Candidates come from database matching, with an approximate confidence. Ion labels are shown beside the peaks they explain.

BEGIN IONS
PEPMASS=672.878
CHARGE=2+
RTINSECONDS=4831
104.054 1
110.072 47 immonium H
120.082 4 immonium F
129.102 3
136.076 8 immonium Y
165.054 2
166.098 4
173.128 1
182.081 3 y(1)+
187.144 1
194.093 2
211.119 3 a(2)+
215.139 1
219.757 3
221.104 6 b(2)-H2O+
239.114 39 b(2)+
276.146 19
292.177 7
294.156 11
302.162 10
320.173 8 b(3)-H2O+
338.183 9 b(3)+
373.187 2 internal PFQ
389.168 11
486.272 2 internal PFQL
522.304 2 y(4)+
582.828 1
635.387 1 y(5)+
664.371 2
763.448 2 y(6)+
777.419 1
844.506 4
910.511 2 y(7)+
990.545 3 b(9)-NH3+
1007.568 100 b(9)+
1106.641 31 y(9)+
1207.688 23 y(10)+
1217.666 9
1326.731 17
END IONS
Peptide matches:
1. HTVPFQLLARY, firm
Mods: none
Formula: C64H97N17O15
Explained intensity: 73%
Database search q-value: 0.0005
Source protein: Galectin-3-binding protein (LGALS3BP, Q08380)
Position in protein: 384-394
Organism: Homo sapiens
Precursor neutral mass: 1343.741 Da

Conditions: Species: Homo sapiens. Sample conditions: extract: MHC class I immunoprecipitated peptides. The samples were not digested with a protease. Acquisition instrument: orbitrap.